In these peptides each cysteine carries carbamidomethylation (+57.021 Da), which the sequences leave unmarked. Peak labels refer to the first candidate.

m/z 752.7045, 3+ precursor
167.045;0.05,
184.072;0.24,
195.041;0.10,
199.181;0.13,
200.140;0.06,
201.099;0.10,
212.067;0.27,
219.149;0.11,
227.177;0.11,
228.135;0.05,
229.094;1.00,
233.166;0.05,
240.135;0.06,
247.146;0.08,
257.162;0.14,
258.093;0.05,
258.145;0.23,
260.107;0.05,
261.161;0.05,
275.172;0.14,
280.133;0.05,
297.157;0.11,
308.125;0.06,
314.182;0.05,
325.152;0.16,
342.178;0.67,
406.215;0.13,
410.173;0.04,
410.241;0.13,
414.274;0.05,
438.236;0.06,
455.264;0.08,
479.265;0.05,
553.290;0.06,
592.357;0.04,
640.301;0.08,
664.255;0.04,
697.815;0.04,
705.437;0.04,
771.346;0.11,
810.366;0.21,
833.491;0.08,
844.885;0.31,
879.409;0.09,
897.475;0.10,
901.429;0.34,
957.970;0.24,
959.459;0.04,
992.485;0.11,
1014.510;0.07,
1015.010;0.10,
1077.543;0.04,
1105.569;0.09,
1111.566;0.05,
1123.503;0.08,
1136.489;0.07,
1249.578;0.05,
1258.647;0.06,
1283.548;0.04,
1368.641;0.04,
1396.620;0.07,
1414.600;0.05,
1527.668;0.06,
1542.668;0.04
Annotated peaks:
y(2)	275.172
y(3)	406.215
y(6)	810.366
y(9)	1123.503
y(10)++	640.301
y(11)++	697.815
y(12)++	771.346
y(13)++	844.885
y(14)++	901.429
y(15)++	957.970
y(16)++	1014.510
b(2)	229.094
b(3)	342.178
b(4)	455.264
y(2)-H2O	257.162
y(2)-NH3	258.145
b(2)-NH3	212.067
b(3)-NH3	325.152
b(4)-NH3	438.236
a(2)	201.099
a(3)	314.182
LL-CO internal	199.181
NL-CO internal	200.140
LL internal	227.177
NL internal	228.135
LF-CO internal	233.166
PC internal	258.093
MQ internal	260.107
LF internal	261.161
FFD internal	410.173
y(16)++ 13C	1015.010
Plausible peptides:
* NNLLLFFDRPSEPCFMQK | near certain
Formula: C102H154N26O28S2; Intensity explained: 69%; Backbone bonds with an ion: 11 of 17; Measured neutral mass: 2255.092 Da; Stretches of unproven order: P10-E12, P13-F15, Q17-K18

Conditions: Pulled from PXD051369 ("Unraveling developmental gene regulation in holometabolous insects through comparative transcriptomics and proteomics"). The sample is from Bombyx mori. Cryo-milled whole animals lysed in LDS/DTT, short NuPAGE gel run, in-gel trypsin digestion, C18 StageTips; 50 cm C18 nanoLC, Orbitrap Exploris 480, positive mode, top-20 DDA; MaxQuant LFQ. Conditions of this sample: material: whole animal; time: pupa, day 3 post-pupation; stage: pupa. Proteins were subjected to digestion with trypsin. Measured on Orbitrap Exploris 480 (HCD).